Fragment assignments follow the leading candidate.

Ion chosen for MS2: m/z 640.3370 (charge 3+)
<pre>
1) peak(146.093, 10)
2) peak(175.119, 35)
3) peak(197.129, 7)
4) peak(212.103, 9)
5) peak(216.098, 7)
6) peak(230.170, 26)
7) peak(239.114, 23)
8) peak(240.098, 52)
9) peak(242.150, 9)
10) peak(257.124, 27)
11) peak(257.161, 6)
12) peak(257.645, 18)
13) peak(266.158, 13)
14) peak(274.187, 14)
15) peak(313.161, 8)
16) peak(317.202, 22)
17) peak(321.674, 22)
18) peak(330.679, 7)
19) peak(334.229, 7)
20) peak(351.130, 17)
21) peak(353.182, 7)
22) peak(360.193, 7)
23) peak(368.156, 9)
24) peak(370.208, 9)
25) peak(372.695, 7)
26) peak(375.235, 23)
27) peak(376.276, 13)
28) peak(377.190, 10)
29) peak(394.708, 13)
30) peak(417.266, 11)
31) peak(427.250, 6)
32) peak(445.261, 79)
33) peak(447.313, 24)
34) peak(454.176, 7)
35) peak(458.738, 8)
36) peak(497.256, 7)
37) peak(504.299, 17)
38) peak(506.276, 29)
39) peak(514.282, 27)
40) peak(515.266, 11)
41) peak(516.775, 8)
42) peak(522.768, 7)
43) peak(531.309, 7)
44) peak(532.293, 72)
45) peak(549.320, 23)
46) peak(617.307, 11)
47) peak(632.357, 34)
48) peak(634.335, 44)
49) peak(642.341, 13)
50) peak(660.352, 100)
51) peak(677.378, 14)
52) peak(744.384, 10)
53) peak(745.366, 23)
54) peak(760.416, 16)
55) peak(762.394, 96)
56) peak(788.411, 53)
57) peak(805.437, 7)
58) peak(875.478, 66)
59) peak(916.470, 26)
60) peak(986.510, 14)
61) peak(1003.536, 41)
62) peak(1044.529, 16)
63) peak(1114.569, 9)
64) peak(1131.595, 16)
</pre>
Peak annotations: {"y1+ +R": 175.119, "y2+ +V": 274.187, "y3+ +T": 375.235, "y4+ +M": 506.276, "y5+ +Q": 634.335, "y6+ +Q": 762.394, "y7+ +I": 875.478, "y8+ +Q": 1003.536, "y9+ +Q": 1131.595, "b1+ +[+229.1629]-S": 317.202, "b2+ +Q": 445.261, "b3+ +S": 532.293, "b4+ +Q": 660.352, "b5+ +Q": 788.411, "b6+ +Q": 916.470, "b7+ +Q": 1044.529, "y2-NH3+": 257.161, "y5-NH3+": 617.307, "y6-H2O+": 744.384, "y6-NH3+": 745.366, "y6-H2O++": 372.695, "y8-NH3+": 986.510, "y9-NH3+": 1114.569, "b2-H2O+": 427.250, "b3-H2O+": 514.282, "b3-NH3+": 515.266, "b4-H2O+": 642.341, "a2+": 417.266, "a3+": 504.299, "a4+": 632.357, "a5+": 760.416, "internal QS": 216.098, "internal QI": 242.150, "internal QQ": 257.124, "internal QQI": 370.208, "cleaved tag": 230.170}
Match: [+229.1629]-SQSQQQQIQQMTVR
Confidence in the match: 0.99
Molecular formula: C75[13C]4H136N25[15N]O27S
Precursor mass error: -0.1 ppm
Matched intensity: 74%
Cleavages seen: 13 of 13
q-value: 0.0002
Source protein: Muscle-specific protein 300 kDa (Msp300, M9MRD1)
Location: 2554-2567

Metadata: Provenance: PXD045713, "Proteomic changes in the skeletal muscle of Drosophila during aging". Species of origin: Drosophila melanogaster. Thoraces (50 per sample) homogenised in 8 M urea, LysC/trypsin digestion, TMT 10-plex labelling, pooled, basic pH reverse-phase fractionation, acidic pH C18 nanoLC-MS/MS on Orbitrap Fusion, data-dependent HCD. Sample conditions: run type: fraction series; strain: w1118; material: thorax (skeletal muscle), male; mixed conditions: age 1 week and 8 weeks; fraction: 10. The protease used was trypsin. The fragmentation method was HCD, and the measurements were made on Orbitrap Fusion.